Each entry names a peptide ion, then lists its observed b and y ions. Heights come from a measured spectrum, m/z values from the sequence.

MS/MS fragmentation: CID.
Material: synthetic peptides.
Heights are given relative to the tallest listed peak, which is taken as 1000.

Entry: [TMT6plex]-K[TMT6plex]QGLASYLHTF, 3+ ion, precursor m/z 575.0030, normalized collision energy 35
267.1339; 31 = y(2)
294.2177; 10 = b(1)++
358.2470; 10 = b(2)++
386.7577; 31 = b(3)++
404.1928; 31 = y(3)
443.2997; 31 = b(4)++
478.8183; 10 = b(5)++
504.7611; 240 = y(9)++
522.3343; 21 = b(6)++
568.7904; 979 = y(10)++
603.8660; 167 = b(7)++
660.4080; 1000 = b(8)++
715.4867; 42 = b(2)
728.9374; 219 = b(9)++

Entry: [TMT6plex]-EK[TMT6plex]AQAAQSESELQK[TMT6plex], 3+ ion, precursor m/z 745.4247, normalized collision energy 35
358.7390; 34 = b(2)++
359.2128; 103 = b(1)
376.2757; 586 = y(1)
394.2575; 69 = b(3)++
504.3343; 845 = y(2)
525.2875; 17 = y(7)++
617.4184; 828 = y(3)
636.8693; 414 = b(8)++
701.3906; 1000 = b(9)++
716.4707; 52 = b(2)
724.3831; 86 = y(11)++
759.9017; 17 = y(12)++
787.5078; 69 = b(3)
809.4279; 896 = b(11)++
833.4930; 793 = y(5)
865.9699; 552 = b(12)++
915.5664; 138 = b(4)
929.9992; 345 = b(13)++
938.5306; 172 = y(13)++
962.5356; 276 = y(6)
986.6035; 138 = b(5)
1049.5676; 483 = y(7)
1057.6406; 190 = b(6)
1177.6262; 138 = y(8)
1185.6992; 86 = b(7)
1248.6633; 103 = y(9)
1272.7312; 17 = b(8)
1319.7004; 69 = y(10)
1401.7738; 34 = b(9)
1617.8484; 17 = b(11)

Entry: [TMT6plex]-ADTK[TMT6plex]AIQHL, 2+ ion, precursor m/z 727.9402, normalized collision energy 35
269.1608; 100 = y(2)
301.2073; 30 = b(1)
397.2194; 20 = y(3)
416.2343; 200 = b(2)
437.7736; 10 = b(4)++
473.2921; 50 = b(5)++
510.3035; 10 = y(4)
517.2819; 20 = b(3)
529.8342; 140 = b(6)++
577.8402; 10 = y(8)++
581.3406; 30 = y(5)
593.8635; 640 = b(7)++
662.3929; 1000 = b(8)++
874.5399; 30 = b(4)
938.5984; 20 = y(6)
945.5770; 60 = b(5)
1039.6461; 180 = y(7)
1058.6610; 130 = b(6)
1154.6731; 30 = y(8)
1186.7196; 170 = b(7)

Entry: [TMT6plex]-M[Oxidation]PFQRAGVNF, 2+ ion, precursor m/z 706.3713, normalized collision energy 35
280.1292; 30 = y(2)
377.2056; 270 = b(1)
453.2469; 40 = b(5)++
488.7654; 30 = b(6)++
507.2562; 20 = y(5)
517.2762; 30 = b(7)++
518.2722; 30 = y(9)++
566.8104; 80 = b(8)++
621.3268; 30 = b(3)
623.8318; 480 = b(9)++
663.3573; 40 = y(6)
749.3854; 40 = b(4)
791.4158; 30 = y(7)
905.4865; 10 = b(5)
938.4843; 20 = y(8)
1033.5450; 40 = b(7)
1035.5370; 1000 = y(9)
1132.6135; 20 = b(8)

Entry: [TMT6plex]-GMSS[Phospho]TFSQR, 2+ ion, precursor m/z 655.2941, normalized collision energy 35
269.1426; 10 = y(4)++
287.1917; 50 = b(1)
303.1775; 90 = y(2)
390.2096; 300 = y(3)
403.1656; 20 = y(6)++
418.2321; 120 = b(2)
446.6817; 40 = y(7)++
505.2642; 120 = b(3)
512.2019; 50 = y(8)++
537.2780; 180 = y(4)
638.3256; 1000 = y(5)
672.2626; 30 = b(4)
773.3102; 20 = b(5)
805.3240; 100 = y(6)
892.3560; 70 = y(7)
920.3787; 120 = b(6)
1007.4106; 20 = b(7)
1023.3965; 30 = y(8)
1135.4692; 60 = b(8)

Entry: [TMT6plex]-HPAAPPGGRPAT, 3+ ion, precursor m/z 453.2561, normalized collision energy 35
268.1631; 60 = b(3)++
303.6817; 150 = b(4)++
328.1797; 20 = y(7)++
352.2081; 60 = b(5)++
367.2291; 40 = b(1)
376.7061; 1000 = y(8)++
412.2247; 120 = y(9)++
496.2696; 30 = y(11)++
535.3190; 80 = b(3)
558.2994; 10 = y(6)
606.3561; 390 = b(4)
655.3522; 130 = y(7)
752.4050; 50 = y(8)

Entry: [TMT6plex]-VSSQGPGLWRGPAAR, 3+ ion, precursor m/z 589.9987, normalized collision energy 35
175.1190; 98 = y(1)
246.1561; 24 = y(2)
314.1879; 24 = y(6)++
329.2386; 268 = b(1)
407.2275; 49 = y(7)++
414.2459; 171 = y(4)
416.2707; 146 = b(2)
463.7696; 49 = y(8)++
471.2674; 659 = y(5)
492.2803; 49 = y(9)++
503.3027; 171 = b(3)
540.8067; 122 = y(10)++
569.3174; 415 = y(11)++
627.3685; 24 = y(6)
631.3613; 268 = b(4)
633.3467; 122 = y(12)++
649.3644; 561 = b(10)++
676.8627; 219 = y(13)++
677.8751; 171 = b(11)++
688.3827; 488 = b(5)
720.3787; 756 = y(14)++
726.4015; 49 = b(12)++
761.9200; 878 = b(13)++
785.4355; 24 = b(6)
797.4386; 1000 = b(14)++
813.4478; 24 = y(7)
842.4570; 342 = b(7)
955.5410; 195 = b(8)
1141.6204; 49 = b(9)
1265.6862; 24 = y(12)

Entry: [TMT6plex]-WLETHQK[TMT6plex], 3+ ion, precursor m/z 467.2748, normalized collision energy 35
188.6415; 30 = y(1)++
321.2003; 240 = y(3)++
371.7241; 900 = y(4)++
376.2757; 590 = y(1)
416.2495; 220 = b(1)
436.2454; 70 = y(5)++
448.7450; 370 = b(5)++
492.7874; 110 = y(6)++
504.3343; 1000 = y(2)
512.7743; 310 = b(6)++
529.3336; 90 = b(2)
641.3932; 50 = y(3)
658.3762; 740 = b(3)
742.4409; 70 = y(4)
759.4238; 450 = b(4)
896.4828; 60 = b(5)